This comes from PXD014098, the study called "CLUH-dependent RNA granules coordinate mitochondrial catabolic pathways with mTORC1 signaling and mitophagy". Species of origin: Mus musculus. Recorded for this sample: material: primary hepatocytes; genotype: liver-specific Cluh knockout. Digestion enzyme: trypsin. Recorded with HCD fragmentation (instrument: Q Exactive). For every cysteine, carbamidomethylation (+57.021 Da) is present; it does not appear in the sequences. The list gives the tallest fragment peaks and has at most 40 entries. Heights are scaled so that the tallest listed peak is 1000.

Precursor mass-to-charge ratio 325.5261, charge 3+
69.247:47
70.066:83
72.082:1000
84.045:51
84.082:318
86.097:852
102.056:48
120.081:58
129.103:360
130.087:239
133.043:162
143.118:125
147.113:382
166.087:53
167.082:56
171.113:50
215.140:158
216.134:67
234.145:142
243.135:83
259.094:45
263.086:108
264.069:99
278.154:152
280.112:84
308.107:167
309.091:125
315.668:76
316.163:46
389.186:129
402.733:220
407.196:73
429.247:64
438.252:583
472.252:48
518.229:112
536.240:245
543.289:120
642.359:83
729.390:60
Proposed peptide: VASRVEVSK
Reliability: near certain
Alternative assignments: nothing close
Formula: C41H75N13O14 | Theoretical neutral mass: 973.5556 Da | Mass error: +0.8 ppm | Matched intensity: 54% | Bond coverage: 5 of 8 | Measured neutral mass: 973.556 Da
Ion assignments: [(72.082, "V immonium"), (438.252, "y8^2"), (147.113, "y1"), (129.103, "y1-18"), (84.082, "K-17 immonium"), (130.087, "y1-17"), (402.733, "y7^2"), (234.145, "y2"), (143.118, "a2"), (642.359, "b6"), (216.134, "y2-18"), (429.247, "y8-18^2"), (84.045, "E-18 immonium"), (171.113, "b2"), (102.056, "E immonium"), (472.252, "int SRVE")]